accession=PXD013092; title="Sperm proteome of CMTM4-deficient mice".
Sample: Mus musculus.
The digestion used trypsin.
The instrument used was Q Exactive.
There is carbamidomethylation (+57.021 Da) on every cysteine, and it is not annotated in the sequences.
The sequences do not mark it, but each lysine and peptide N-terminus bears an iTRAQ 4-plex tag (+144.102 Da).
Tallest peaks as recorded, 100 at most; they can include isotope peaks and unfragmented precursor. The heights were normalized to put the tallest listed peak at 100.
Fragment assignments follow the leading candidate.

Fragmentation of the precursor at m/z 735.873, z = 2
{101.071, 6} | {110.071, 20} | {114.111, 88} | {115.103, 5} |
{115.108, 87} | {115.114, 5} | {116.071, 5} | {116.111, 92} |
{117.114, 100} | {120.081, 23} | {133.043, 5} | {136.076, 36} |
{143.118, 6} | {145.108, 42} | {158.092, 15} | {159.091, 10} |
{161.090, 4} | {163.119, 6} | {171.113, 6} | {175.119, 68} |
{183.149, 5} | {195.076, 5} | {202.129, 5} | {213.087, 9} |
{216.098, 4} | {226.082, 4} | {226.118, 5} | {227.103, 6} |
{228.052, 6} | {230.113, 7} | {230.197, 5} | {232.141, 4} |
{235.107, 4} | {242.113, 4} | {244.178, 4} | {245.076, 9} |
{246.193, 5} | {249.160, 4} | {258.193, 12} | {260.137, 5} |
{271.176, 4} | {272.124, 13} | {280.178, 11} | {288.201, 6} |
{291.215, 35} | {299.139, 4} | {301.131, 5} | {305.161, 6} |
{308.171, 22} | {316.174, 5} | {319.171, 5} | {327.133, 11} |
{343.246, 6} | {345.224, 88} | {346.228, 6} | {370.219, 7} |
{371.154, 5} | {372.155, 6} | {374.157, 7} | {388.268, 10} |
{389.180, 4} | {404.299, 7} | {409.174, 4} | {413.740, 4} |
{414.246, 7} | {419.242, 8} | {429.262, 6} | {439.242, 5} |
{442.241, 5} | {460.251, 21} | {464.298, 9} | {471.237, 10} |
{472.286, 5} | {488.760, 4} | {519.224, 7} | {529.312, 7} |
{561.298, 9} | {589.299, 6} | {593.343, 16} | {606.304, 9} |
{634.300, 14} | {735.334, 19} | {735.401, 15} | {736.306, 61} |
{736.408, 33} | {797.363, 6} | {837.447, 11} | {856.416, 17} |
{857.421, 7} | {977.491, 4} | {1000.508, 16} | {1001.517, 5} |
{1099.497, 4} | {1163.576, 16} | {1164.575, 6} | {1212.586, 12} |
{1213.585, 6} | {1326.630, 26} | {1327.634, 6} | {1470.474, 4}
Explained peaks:
m/z 114.111: tag reporter
m/z 115.103: tag reporter
m/z 115.108: tag reporter
m/z 115.114: tag reporter
m/z 116.111: tag reporter
m/z 117.114: tag reporter
m/z 136.076: Y immonium
m/z 145.108: intact tag
m/z 158.092: y1-NH3
m/z 175.119: y1
m/z 271.176: y2-NH3
m/z 280.178: a1
m/z 288.201: y2
m/z 308.171: b1
m/z 345.224: y3
m/z 346.228: y3 isotope
m/z 442.241: y4-H2O
m/z 460.251: y4
m/z 471.237: b2
m/z 561.298: y5
m/z 606.304: a3
m/z 634.300: b3
m/z 797.363: b4
m/z 837.447: y7
m/z 1000.508: y8
m/z 1001.517: y8 isotope
m/z 1163.576: y9
m/z 1164.575: y9 isotope
Likeliest peptide: YYYYLTN(deam)GIR (firm, 99%)
Calculated mass: 1469.7313 Da
Intensity explained: 56%
Cleavages seen: 9 of 9
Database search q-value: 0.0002
Protein: Dynein axonemal heavy chain 3 (Dnah3, Q8BW94)
Position in protein: 206-215
Precursor neutral mass: 1469.731 Da
Order taken from the database: none